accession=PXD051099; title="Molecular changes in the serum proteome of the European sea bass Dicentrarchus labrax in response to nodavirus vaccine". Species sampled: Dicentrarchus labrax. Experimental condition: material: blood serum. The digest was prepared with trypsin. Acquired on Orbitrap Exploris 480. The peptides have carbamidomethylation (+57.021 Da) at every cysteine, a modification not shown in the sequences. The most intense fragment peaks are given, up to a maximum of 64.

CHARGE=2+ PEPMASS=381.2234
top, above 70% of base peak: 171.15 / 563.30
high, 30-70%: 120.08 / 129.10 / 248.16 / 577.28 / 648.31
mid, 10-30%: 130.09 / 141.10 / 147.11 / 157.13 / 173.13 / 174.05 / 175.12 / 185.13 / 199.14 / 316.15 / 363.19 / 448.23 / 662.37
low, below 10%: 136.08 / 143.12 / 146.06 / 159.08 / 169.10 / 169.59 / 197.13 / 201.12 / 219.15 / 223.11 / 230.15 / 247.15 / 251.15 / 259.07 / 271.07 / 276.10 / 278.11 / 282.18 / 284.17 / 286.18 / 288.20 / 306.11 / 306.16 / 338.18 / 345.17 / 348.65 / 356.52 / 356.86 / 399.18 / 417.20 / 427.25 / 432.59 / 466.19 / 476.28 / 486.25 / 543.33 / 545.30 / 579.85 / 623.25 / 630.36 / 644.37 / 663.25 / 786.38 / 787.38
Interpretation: VVSLDTK
Confidence: almost certain
Next best: n/a
Modifications: none
Molecular formula: C33H60N8O12
Calculated mass: 760.4331 Da
Explained intensity: 50%
Bonds covered: 6 of 6
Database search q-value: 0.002
Order not shown by the fragments: none
Ions assigned:
  171.15 a(2)
  563.30 y(5)
  248.16 y(2)
  129.10 y(1)-H2O
  662.37 y(6)
  147.11 y(1)
  199.14 b(2)
  363.19 y(3)
  130.09 y(1)-NH3
  173.13 internal SL-CO
  230.15 y(2)-H2O
  201.12 internal SL
  545.30 y(5)-H2O
  417.20 internal SLDT
  345.17 y(3)-H2O
  476.28 y(4)
  286.18 b(3)